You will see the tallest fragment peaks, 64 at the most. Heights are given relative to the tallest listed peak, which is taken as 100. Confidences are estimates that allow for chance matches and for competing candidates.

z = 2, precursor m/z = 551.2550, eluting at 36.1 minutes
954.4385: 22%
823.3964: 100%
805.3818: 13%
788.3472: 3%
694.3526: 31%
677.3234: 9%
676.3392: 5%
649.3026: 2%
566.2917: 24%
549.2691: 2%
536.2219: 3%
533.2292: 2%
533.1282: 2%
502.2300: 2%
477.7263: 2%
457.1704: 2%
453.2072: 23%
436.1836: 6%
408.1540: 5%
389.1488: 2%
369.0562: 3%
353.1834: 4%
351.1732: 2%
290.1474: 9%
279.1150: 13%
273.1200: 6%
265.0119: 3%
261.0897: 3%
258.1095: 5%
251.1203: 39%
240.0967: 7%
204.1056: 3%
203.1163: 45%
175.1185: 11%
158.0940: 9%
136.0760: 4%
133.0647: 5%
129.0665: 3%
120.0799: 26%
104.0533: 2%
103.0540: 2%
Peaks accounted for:
175.1185  y1
290.1474  y2
453.2072  y3
566.2917  y4
694.3526  y5
823.3964  y6
954.4385  y7
477.7263  y7²⁺
279.1150  b2
408.1540  b3
536.2219  b4
649.3026  b5
158.0940  y1-NH3
273.1200  y2-NH3
436.1836  y3-NH3
549.2691  y4-NH3
676.3392  y5-H2O
677.3234  y5-NH3
805.3818  y6-H2O
251.1203  a2
240.0967  internal-EQ-H2O
258.1095  internal-EQ
261.0897  internal-ME
389.1488  internal-MEQ
502.2300  internal-MEQL
104.0533  M immonium
120.0799  F immonium
136.0760  Y immonium
First choice: FMEQLYDR (99%)
Modified residues: none | Formula: C49H72N12O15S | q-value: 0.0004 | Stretches of unproven order: none

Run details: The sample was taken from Arabidopsis thaliana. Conditions of this sample: material: seedlings, GFP immunoprecipitate; extract: anti-GFP co-immunoprecipitation. enzyme=trypsin. Acquired on TripleTOF 5600.